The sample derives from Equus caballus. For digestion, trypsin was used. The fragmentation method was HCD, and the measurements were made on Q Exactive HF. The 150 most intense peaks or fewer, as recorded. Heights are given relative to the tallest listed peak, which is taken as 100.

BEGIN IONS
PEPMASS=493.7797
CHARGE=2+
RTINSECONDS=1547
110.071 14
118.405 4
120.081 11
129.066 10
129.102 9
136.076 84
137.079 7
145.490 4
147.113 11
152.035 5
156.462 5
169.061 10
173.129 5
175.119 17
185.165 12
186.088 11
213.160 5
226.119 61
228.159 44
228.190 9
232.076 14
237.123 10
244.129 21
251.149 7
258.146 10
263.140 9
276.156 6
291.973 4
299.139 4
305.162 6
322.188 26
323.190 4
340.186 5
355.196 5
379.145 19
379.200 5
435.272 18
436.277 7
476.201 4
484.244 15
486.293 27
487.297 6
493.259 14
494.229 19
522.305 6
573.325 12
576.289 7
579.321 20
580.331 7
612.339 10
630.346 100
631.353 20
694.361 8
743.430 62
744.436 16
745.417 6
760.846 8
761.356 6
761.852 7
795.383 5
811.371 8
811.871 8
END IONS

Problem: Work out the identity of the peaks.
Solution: y1 (147.113) | y2 (276.156) | y4 (486.293) | y5 (573.325) | y6 (630.346) | y7 (743.430) | b3 (244.129) | y1-H2O (129.102) | y2-H2O (258.146) | y6-H2O (612.339) | b3-H2O (226.119) | PLE internal (340.186) | IGSP internal (355.196) | y4 13C (487.297) | y6 13C (631.353) | y7 13C (744.436)

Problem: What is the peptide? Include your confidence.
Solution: GSVIGSPLEK
Confidence: 0.99
Next best: none

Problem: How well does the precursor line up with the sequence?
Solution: The computed m/z is 493.7795; the error is therefore +0.4 ppm.

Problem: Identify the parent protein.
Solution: Fetuin B (FETUB, F6RRV1), residues 245 to 254.

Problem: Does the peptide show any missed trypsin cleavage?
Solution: None were missed.